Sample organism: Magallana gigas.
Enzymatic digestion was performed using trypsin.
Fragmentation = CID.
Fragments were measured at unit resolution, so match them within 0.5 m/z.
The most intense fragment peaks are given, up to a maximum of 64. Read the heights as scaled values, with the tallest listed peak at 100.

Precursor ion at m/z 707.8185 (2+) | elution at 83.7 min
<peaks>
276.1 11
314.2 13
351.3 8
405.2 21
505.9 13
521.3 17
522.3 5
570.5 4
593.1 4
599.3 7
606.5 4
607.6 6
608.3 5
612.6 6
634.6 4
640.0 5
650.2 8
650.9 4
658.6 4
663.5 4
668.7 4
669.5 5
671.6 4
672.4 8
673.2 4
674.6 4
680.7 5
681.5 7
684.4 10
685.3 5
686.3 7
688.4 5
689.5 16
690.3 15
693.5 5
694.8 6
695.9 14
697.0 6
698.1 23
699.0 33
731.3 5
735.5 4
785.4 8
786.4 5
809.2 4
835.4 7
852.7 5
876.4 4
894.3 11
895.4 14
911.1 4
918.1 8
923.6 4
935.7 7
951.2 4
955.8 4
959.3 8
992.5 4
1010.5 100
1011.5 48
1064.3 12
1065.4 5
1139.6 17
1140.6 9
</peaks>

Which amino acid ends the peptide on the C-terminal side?
It is lysine (K).

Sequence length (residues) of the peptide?
12 residues.

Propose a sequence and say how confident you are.
DC(cam)EPQTYGIGFK (prob. 99%)

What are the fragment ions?
276.1 [b2], 351.3 [y3], 405.2 [b3], 505.9 [y9 2+], 521.3 [y5], 522.3 [y5 iso1], 684.4 [y6], 685.3 [y6 iso1], 699.0 [parent-H2O 2+], 731.3 [b6], 785.4 [y7], 786.4 [y7 iso1], 894.3 [b7], 992.5 [y9-H2O], 1010.5 [y9], 1011.5 [y9 iso1], 1064.3 [b9], 1065.4 [b9 iso1], 1139.6 [y10], 1140.6 [y10 iso1]

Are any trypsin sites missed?
None.

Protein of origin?
Electron transfer flavoprotein-ubiquinone oxidoreductase (A0A8W8LAQ8), residues 260 to 271 (not unique: other genes encoding it, 3).

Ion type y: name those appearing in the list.
y3, y5, y6, y7, y9 and y10.